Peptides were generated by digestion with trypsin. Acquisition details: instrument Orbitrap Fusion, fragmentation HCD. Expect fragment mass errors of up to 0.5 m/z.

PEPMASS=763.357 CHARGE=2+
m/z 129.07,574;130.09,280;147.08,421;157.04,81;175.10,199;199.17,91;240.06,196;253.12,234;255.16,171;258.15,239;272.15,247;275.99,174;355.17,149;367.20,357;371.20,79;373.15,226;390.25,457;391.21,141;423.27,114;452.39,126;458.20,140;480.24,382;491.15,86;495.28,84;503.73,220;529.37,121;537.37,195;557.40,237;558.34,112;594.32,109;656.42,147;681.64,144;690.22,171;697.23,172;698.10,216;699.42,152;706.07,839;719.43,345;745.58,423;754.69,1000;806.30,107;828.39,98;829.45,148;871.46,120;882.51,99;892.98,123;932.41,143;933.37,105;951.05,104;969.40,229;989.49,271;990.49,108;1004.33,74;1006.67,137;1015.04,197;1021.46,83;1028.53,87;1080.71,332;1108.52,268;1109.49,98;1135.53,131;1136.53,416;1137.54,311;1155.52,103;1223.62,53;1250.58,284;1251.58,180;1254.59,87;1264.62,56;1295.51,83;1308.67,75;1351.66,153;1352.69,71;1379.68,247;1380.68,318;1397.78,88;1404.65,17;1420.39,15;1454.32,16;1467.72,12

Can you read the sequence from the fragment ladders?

With a charge of 2+, the precursor at m/z 763.357 amounts to 1524.699 Da as a neutral molecule.

The y series is read from the C-terminus and starts from water plus a proton (19.018):
y1 147.08: +128.06 = K/Q
y3 390.25: +243.17 = a gap consistent with D + K/Q, or E + N, or G + W, or R + S
y4 537.37: +147.12 = F
y5 594.32: +56.95 = G
y6 697.23: +102.91 = C
y(n) 969.40: +272.17 = unidentified residues
y(n) 1155.52: +186.12 = a gap consistent with W, or A + D, or E + G, or S + V
y(n) 1254.59: +99.07 = V
From: last y ion; to: whole peptide (MH+); difference: 271.12 = a gap consistent with D + R

b ladder as read from the N-terminus, with a proton (1.007) as the base:
b2 272.15: +271.14 = a gap consistent with D + R
b3 371.20: +99.05 = V
b4 458.20: +87.00 = S
b5 557.40: +99.20 = V
b(n) 829.45: +272.05 = unidentified residues
b(n) 932.41: +102.96 = C
b(n) 989.49: +57.08 = G
b(n) 1136.53: +147.04 = F
b(n) 1250.58: +114.05 = N
b(n) 1379.68: +129.10 = E
Whole peptide (MH+, less water) minus the last b ion: 128.02 = K/Q

Together the steps give [271.14]VSV[272.05]CGFNE(K/Q), with each open stretch written as its mass.

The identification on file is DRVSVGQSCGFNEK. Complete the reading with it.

Gap 271.14 -> DR (271.128)
Gap 272.05 -> GQS (272.112)
The whole peptide comes to 1524.699 Da, against 1524.699 measured.

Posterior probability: 99%
What each peak is: {"129.07": "y1-H2O", "147.08": "y1", "255.16": "b2-NH3", "258.15": "y2-H2O", "272.15": "b2", "371.20": "b3", "373.15": "y3-NH3", "390.25": "y3", "391.21": "y3 isotope", "458.20": "b4", "495.28": "b10^2+", "529.37": "a5", "537.37": "y4", "557.40": "b5", "558.34": "b5 isotope", "594.32": "y5", "697.23": "y6", "706.07": "y13^2+", "754.69": "precursor-H2O^2+", "829.45": "b8", "932.41": "b9", "933.37": "b9 isotope", "969.40": "y9", "989.49": "b10", "990.49": "b10 isotope", "1108.52": "a11", "1136.53": "b11", "1137.54": "b11 isotope", "1155.52": "y11", "1250.58": "b12", "1251.58": "b12 isotope", "1254.59": "y12", "1351.66": "a13", "1379.68": "b13"}